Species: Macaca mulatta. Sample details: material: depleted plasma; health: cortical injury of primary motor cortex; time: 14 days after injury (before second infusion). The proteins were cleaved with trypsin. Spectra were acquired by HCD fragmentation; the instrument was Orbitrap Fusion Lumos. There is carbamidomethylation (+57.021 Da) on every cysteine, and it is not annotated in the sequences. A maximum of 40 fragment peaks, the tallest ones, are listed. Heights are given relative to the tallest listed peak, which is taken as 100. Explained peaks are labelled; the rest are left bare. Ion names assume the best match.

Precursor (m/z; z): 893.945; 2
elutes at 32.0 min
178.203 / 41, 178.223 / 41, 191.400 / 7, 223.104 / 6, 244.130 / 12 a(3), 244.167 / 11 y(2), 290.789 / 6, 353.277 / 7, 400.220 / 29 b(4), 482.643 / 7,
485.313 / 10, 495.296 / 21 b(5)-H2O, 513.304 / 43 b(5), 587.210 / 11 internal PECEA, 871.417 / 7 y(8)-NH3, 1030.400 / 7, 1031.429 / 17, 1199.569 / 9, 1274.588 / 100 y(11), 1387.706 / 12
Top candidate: VGDKLPECEAVCGKPK
Probability correct: 60%
Precursor neutral mass: 1785.875 Da